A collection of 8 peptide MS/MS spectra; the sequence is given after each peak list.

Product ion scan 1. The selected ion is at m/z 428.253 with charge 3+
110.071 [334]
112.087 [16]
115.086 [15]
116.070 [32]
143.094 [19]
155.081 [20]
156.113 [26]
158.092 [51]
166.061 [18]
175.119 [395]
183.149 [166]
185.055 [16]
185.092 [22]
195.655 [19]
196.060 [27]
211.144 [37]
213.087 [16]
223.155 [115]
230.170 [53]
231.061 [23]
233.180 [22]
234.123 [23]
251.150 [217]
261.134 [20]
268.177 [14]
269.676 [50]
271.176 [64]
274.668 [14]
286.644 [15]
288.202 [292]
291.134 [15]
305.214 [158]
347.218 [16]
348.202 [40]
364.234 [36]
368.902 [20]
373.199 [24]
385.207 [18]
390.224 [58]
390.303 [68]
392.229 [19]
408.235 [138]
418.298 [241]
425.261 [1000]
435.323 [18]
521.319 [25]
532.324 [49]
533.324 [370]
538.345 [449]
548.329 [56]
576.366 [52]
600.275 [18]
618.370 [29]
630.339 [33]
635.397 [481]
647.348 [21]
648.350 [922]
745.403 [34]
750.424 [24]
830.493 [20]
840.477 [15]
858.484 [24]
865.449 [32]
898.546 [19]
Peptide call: (+304.21)-LDDPLHLR [0.99]
Chemical formula: C51[13C]7H96N14[15N]2O16
Bonds covered: 7 of 7
Protein: Huntingtin-interacting protein 1-related protein (Hip1r, Q9JKY5)
Matched peaks:
- 175.12: y1
- 288.20: y2
- 425.26: y3
- 538.35: y4
- 269.68: y4^2+
- 635.40: y5
- 750.42: y6
- 865.45: y7
- 418.30: b1
- 533.32: b2
- 648.35: b3
- 745.40: b4
- 858.48: b5
- 158.09: y1-NH3
- 271.18: y2-NH3
- 408.24: y3-NH3
- 521.32: y4-NH3
- 618.37: y5-NH3
- 630.34: b3-H2O
- 840.48: b5-H2O
- 390.30: a1
- 830.49: a5
- 183.15: PL-CO internal
- 185.09: DP-CO internal
- 211.14: PL internal
- 213.09: DP internal
- 223.16: LH-CO internal
- 231.06: DD internal
- 251.15: LH internal
- 348.20: PLH internal
- 364.23: LHL internal
- 110.07: Imm-H
- 112.09: Imm-R-NH3
- 305.21: cleaved tag

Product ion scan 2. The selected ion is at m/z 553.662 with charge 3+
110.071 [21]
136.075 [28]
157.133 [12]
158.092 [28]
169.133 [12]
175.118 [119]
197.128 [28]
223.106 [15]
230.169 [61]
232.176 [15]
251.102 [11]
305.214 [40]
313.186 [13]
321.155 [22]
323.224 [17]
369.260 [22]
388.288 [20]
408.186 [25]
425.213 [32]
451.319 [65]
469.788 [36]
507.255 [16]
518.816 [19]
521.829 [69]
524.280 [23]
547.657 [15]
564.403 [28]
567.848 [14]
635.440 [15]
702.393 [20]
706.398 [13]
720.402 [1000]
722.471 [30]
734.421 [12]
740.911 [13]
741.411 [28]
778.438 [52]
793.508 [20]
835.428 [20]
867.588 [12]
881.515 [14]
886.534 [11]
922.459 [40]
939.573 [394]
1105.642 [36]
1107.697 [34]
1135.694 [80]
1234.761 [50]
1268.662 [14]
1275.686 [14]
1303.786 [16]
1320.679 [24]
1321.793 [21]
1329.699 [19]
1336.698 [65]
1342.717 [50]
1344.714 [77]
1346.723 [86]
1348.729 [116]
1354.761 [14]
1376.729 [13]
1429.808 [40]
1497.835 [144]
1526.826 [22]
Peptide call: (+304.21)-K(+304.21)SDPVVSYR [0.99]
Chemical formula: C62[13C]14H125N15[15N]4O21
Bonds covered: 8 of 8
Protein: Elongation factor 2 (Eef2, P58252)
Matched peaks:
- 175.12: y1
- 425.21: y3
- 524.28: y4
- 720.40: y6
- 835.43: y7
- 922.46: y8
- 369.26: b1^2+
- 939.57: b3
- 518.82: b4^2+
- 1135.69: b5
- 1234.76: b6
- 1321.79: b7
- 158.09: y1-NH3
- 321.16: y2-NH3
- 408.19: y3-NH3
- 507.26: y4-NH3
- 702.39: y6-H2O
- 1303.79: b7-H2O
- 734.42: b8-NH3^2+
- 1107.70: a5
- 547.66: p-H2O^3+
- 169.13: PV-CO internal
- 197.13: PV internal
- 223.11: SY-CO internal
- 251.10: SY internal
- 136.08: Imm-Y
- 305.21: cleaved tag

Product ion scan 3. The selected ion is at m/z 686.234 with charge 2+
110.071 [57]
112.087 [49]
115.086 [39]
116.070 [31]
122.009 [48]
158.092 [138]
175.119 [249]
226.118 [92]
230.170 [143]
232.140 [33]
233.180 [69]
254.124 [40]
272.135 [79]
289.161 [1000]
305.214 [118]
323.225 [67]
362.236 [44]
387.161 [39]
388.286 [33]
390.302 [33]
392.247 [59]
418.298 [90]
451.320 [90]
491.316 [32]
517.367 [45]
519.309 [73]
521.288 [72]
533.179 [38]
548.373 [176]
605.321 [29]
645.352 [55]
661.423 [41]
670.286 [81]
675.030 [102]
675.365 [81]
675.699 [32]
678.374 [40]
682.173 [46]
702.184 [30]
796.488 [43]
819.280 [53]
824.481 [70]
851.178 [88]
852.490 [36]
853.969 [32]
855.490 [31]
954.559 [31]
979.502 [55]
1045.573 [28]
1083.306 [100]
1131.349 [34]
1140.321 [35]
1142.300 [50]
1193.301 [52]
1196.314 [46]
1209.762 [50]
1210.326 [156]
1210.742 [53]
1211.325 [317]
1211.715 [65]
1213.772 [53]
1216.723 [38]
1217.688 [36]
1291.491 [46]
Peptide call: [+304.2071]-SEC[+45.9877]C[+45.9877]C[+45.9877]DGGR [0.90]
Matched peaks:
- 175.12: y1
- 232.14: y2
- 289.16: y3
- 702.18: y6
- 851.18: y7
- 392.25: b1
- 521.29: b2
- 670.29: b3
- 819.28: b4
- 1083.31: b6
- 1140.32: b7
- 158.09: y1-NH3
- 272.14: y3-NH3
- 387.16: y4-NH3
- 112.09: Imm-R-NH3
- 305.21: cleaved tag

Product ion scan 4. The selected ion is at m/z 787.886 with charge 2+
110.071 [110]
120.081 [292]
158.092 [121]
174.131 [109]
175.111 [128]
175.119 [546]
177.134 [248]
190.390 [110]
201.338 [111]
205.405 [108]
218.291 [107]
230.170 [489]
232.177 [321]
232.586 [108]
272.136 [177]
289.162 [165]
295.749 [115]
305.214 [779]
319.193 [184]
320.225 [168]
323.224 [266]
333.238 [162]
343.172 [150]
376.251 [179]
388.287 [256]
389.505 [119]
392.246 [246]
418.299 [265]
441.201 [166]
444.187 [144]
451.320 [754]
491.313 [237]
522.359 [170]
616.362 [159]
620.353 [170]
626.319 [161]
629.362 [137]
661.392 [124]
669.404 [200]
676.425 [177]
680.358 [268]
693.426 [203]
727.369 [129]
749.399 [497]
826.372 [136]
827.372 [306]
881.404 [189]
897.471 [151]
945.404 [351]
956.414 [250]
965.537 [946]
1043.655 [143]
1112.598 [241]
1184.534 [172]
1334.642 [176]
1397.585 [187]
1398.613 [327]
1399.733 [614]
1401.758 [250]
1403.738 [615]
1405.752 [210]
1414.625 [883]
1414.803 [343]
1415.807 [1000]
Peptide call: [+304.2071]-SVEEFQC[+45.9877]LNR [0.90]
Protein: Cyclin-dependent kinase 11B (Cdk11b, P24788)
Matched peaks:
- 175.12: y1
- 289.16: y2
- 826.37: y6
- 392.25: b1
- 491.31: b2
- 620.35: b3
- 749.40: b4
- 158.09: y1-NH3
- 272.14: y2-NH3
- 120.08: Imm-F
- 305.21: cleaved tag

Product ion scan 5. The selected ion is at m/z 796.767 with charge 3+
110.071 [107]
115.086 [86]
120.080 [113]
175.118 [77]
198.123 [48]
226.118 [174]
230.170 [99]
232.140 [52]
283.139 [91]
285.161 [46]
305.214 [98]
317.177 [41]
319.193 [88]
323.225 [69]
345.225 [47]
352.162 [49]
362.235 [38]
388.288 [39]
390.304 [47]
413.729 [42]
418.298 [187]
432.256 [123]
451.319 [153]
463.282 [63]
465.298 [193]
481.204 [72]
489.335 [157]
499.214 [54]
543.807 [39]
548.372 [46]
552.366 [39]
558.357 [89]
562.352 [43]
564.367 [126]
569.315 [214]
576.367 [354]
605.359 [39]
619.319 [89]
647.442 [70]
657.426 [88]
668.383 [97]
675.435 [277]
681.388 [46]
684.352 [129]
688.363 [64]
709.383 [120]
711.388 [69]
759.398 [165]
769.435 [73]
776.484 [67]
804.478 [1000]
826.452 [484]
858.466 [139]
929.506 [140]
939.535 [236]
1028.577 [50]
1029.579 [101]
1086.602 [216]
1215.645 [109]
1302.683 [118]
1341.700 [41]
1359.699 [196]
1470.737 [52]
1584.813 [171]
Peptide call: (+304.21)-LASVEPQGSEFLGTVHSLGR [0.99]
Chemical formula: C99[13C]7H171N27[15N]2O33
Bonds covered: 18 of 19
Protein: Basal cell adhesion molecule (Bcam, Q9R069)
Matched peaks:
- 175.12: y1
- 232.14: y2
- 345.23: y3
- 432.26: y4
- 569.32: y5
- 285.16: y5^2+
- 668.38: y6
- 769.44: y7
- 826.45: y8
- 413.73: y8^2+
- 939.54: y9
- 543.81: y10^2+
- 1215.65: y11
- 1359.70: y13
- 1584.81: y15
- 418.30: b1
- 489.34: b2
- 576.37: b3
- 675.44: b4
- 804.48: b5
- 1029.58: b7
- 1086.60: b8
- 1302.68: b10
- 1341.70: y13-H2O
- 1470.74: y14-NH3
- 558.36: b3-H2O
- 657.43: b4-H2O
- 390.30: a1
- 548.37: a3
- 647.44: a4
- 776.48: a5
- 198.12: PQ-CO internal
- 226.12: PQ internal
- 283.14: PQG internal
- 499.21: PQGSE internal
- 110.07: Imm-H
- 120.08: Imm-F
- 305.21: cleaved tag

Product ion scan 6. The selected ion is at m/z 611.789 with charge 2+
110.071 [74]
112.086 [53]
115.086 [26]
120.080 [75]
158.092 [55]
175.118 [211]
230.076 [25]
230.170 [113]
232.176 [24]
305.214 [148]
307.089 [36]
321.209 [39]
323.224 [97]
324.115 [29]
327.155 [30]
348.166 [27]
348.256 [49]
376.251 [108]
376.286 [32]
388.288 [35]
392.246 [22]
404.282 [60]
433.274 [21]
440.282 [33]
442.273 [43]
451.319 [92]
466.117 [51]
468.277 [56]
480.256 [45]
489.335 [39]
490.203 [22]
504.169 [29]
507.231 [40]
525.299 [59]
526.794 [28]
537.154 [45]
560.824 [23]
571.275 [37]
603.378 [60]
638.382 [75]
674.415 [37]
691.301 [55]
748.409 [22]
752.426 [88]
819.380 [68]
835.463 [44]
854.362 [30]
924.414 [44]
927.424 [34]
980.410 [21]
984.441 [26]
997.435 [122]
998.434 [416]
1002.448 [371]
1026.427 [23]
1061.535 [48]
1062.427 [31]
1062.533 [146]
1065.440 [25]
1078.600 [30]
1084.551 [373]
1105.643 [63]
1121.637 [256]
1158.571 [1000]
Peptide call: [+304.2071]-YGLNM[+15.9949]C[+45.9877]R [0.90]
Protein: Small ribosomal subunit protein uS14 (Rps29, P62274)
Matched peaks:
- 175.12: y1
- 324.12: y2
- 468.28: b1
- 525.30: b2
- 638.38: b3
- 752.43: b4
- 158.09: y1-NH3
- 307.09: y2-NH3
- 691.30: y6-CH4SO
- 835.46: b5-CH4SO
- 440.28: a1
- 112.09: Imm-R-NH3
- 305.21: cleaved tag

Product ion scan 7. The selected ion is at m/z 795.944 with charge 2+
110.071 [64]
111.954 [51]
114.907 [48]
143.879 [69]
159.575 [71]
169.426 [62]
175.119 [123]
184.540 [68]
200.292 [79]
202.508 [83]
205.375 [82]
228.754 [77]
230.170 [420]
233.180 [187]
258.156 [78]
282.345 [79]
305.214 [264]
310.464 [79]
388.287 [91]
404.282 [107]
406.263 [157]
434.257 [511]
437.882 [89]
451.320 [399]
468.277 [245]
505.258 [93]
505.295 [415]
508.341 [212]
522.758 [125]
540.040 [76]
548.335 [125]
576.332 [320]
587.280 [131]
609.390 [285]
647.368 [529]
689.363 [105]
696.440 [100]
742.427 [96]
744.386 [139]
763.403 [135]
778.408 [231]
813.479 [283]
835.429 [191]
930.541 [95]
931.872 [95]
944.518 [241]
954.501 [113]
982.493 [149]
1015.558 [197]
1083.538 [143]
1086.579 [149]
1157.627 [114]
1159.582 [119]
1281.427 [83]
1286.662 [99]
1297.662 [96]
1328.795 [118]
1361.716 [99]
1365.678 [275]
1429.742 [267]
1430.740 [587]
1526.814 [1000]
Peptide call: (+304.21)-EAAAMGFTGK(+304.21) [0.99]
Chemical formula: C58[13C]14H117N13[15N]4O20S
Bonds covered: 9 of 9
Matched peaks:
- 451.32: y1
- 508.34: y2
- 609.39: y3
- 813.48: y5
- 944.52: y6
- 1015.56: y7
- 1157.63: y9
- 434.26: b1
- 505.30: b2
- 576.33: b3
- 647.37: b4
- 778.41: b5
- 835.43: b6
- 982.49: b7
- 1083.54: b8
- 406.26: a1
- 548.34: a3
- 954.50: a7
- 305.21: cleaved tag

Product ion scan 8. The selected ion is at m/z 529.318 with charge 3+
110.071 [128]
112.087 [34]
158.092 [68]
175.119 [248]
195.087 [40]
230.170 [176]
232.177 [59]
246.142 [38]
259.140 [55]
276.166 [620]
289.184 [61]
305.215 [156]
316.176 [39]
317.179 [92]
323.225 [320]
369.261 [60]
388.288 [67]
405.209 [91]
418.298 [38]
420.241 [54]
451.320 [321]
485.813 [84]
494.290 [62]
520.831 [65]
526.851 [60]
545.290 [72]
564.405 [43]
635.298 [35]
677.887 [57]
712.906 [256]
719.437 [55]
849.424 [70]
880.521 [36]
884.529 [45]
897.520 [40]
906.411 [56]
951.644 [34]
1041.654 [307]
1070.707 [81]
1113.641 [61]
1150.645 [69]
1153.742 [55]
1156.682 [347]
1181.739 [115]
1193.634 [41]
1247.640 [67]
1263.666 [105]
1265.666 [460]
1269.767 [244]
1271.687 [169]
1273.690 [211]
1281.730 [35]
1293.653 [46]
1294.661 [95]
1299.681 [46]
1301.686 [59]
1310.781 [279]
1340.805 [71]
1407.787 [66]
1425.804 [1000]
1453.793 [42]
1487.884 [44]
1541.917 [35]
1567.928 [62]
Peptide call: (+304.21)-K(+304.21)TLTEETR [0.99]
Chemical formula: C56[13C]14H122N14[15N]4O22
Bonds covered: 6 of 7
Protein: ATPase family AAA domain-containing protein 3A (Atad3a, Q925I1)
Matched peaks:
- 175.12: y1
- 276.17: y2
- 405.21: y3
- 635.30: y5
- 849.42: y7
- 369.26: b1^2+
- 951.64: b3
- 526.85: b4^2+
- 1181.74: b5
- 1310.78: b6
- 158.09: y1-NH3
- 259.14: y2-NH3
- 1153.74: a5
- 112.09: Imm-R-NH3
- 305.22: cleaved tag

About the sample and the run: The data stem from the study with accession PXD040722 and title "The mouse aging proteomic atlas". The sample was taken from Mus musculus. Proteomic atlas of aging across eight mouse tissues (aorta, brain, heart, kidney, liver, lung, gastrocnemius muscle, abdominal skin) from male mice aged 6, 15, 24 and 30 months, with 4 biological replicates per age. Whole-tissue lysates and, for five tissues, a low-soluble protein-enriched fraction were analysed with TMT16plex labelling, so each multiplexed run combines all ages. The protein sample was treated with trypsin for digestion. Mass spectrometer: Orbitrap Fusion Lumos.